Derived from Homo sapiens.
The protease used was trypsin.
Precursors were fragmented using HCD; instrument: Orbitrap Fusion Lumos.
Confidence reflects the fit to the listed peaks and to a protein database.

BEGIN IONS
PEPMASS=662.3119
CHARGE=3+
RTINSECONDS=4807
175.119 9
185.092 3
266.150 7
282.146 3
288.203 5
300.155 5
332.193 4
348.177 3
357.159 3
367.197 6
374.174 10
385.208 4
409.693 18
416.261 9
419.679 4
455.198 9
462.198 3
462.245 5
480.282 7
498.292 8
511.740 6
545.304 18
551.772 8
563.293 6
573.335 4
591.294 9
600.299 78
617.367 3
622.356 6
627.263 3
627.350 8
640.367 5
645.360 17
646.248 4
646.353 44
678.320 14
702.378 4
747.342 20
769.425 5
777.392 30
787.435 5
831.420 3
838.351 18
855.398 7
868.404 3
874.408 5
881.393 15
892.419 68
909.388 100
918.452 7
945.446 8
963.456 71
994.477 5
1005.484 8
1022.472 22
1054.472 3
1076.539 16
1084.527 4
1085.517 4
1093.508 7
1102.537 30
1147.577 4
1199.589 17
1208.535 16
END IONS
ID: RGTFTDC[Carbamidomethyl]ALAN[Deamidated]MTEQIR
Probability: 0.99
PTMs: carbamidomethylation on C7 and deamidation on N11 | Monoisotopic mass: 1983.9142 Da | Stretches of unproven order: R1-F4
Ion assignments: {"909.388": "b8", "963.456": "y8", "892.419": "y7", "646.353": "y5", "777.392": "y6", "1022.472": "b9", "545.304": "y4", "838.351": "b7", "1076.539": "y9", "1208.535": "b11", "881.393": "a8", "678.320": "b6", "455.198": "b8(2+)", "416.261": "y3", "175.119": "y1", "945.446": "y8-H2O", "1093.508": "b10", "563.293": "b5", "511.740": "b9(2+)", "288.203": "y2", "874.408": "y7-H2O", "994.477": "a9", "462.245": "b4", "300.155": "int LAN[Deamidated]", "1147.577": "y10", "419.679": "b7(2+)"}